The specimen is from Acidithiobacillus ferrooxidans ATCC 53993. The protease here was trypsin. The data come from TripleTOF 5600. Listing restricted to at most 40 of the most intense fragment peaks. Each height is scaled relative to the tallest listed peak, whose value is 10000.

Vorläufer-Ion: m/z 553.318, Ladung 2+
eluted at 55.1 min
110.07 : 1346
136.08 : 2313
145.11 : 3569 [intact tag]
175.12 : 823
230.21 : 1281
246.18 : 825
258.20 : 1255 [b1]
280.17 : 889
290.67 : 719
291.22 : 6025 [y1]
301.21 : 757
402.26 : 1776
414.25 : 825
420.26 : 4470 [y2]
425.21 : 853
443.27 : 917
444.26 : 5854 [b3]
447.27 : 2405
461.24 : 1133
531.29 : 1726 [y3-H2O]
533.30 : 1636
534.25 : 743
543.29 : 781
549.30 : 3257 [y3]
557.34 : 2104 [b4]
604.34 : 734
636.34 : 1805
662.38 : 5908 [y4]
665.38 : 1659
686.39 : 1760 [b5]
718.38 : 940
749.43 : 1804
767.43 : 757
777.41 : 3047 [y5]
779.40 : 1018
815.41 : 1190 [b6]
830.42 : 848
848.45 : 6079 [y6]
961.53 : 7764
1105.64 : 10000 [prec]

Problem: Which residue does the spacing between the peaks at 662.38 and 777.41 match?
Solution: The peaks are 115.03 apart, matching aspartate (D) with residue mass 115.03.

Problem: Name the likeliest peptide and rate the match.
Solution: [iTRAQ4plex]-LADLEEK[iTRAQ4plex] - 0.99

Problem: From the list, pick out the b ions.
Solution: b1, b3, b4, b5 and b6.

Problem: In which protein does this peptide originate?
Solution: Uncharacterized protein (DN052_06940, A0A2W1K8J8), residues 17 to 23; the same sequence is also encoded elsewhere (other genes: 1).

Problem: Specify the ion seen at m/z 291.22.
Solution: Ion: y1. m/z: 291.22. Corresponds to the last residue (K), charge 1+.

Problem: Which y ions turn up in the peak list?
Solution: y1, y2, y3, y4, y5 and y6.